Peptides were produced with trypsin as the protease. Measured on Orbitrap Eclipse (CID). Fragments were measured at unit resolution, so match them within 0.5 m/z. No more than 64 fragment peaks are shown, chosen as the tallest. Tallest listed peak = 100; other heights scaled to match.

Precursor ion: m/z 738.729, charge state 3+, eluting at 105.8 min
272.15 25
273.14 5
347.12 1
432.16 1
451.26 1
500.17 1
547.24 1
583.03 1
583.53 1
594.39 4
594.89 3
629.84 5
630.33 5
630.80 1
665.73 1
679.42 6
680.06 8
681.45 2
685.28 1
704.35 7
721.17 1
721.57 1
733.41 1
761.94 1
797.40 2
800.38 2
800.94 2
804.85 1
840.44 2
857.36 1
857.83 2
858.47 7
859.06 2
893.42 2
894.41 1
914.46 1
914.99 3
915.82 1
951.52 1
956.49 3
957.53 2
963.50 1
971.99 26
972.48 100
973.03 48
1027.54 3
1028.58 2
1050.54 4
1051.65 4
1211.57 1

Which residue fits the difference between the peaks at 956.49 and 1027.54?
Spacing 71.05 -> alanine (A), residue mass 71.04.

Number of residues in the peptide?
17 residues long.

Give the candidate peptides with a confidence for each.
{"[TMTpro]-EIADFAVHAVLEDLDPR": "99%"}

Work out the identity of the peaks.
272.15 = y2, 956.49 = y8, 1027.54 = y9, 1050.54 = b7, 630.33 = b9^2, 679.42 = b10^2, 857.83 = b13^2, 914.99 = b14^2, 972.48 = b15^2, 840.44 = y7-NH3, 957.53 = y8 M+1

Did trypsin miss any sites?
No, none.

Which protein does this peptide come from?
phosphoenolpyruvate--glycerone phosphotransferase (KY5_0811, A0A291Q277), residues 233 to 249.

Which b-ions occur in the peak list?
b7, b9, b10, b13, b14 and b15.